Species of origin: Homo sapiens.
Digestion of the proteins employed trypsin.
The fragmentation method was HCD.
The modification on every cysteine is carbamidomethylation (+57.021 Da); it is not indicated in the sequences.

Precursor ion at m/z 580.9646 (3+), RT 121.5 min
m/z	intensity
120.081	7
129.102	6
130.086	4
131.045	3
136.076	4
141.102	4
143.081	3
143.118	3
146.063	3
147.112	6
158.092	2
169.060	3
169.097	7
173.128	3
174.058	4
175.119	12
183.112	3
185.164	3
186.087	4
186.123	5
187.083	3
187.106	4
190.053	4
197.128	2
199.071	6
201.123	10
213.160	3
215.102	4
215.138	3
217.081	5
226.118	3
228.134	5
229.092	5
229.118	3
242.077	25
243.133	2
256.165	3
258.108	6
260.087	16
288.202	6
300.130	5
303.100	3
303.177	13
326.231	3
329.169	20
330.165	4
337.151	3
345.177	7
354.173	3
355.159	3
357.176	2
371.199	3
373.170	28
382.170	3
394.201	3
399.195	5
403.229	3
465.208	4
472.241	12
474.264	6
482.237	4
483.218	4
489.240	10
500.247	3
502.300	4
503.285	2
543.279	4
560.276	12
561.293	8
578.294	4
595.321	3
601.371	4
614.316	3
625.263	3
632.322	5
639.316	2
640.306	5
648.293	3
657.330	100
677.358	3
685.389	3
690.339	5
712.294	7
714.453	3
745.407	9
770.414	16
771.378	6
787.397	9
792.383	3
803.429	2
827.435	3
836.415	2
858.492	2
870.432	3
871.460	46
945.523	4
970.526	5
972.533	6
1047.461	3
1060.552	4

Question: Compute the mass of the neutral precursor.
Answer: Computed: 1739.872 Da. Method: (m/z − 1.00728) × 3.

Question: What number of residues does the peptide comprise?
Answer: A total of 16 residues.

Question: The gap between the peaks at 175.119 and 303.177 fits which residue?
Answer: Difference 128.058, in line with glutamine (Q) (residue mass 128.059).

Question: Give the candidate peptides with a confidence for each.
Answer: [+43.0058]-SELVANNVTLPAGEQR
Confidence in the match: near certain, 99%

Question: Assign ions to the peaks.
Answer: [(131.045, "b1"), (141.102, "internal PA-CO"), (158.092, "y1-NH3"), (169.097, "internal PA"), (173.128, "internal VT-CO"), (175.119, "y1"), (183.112, "internal VT-H2O"), (185.164, "internal LV-CO"), (186.087, "internal AN"), (197.128, "internal TL-H2O"), (201.123, "internal VT"), (213.160, "internal LV"), (215.138, "internal TL"), (226.118, "internal PAG"), (229.092, "internal NN"), (242.077, "b2-H2O"), (243.133, "internal EL"), (258.108, "internal EQ"), (260.087, "b2"), (300.130, "internal ANN"), (303.177, "y2"), (329.169, "y6++"), (345.177, "a3"), (355.159, "b3-H2O"), (373.170, "b3"), (399.195, "internal VANN"), (472.241, "b4"), (483.218, "internal PAGEQ"), (489.240, "y4"), (543.279, "b5"), (560.276, "y5"), (639.316, "b6-H2O"), (770.414, "y7"), (870.432, "b8"), (871.460, "y8"), (970.526, "y9")]

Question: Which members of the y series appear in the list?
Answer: y1, y2, y4, y5, y6, y7, y8 and y9.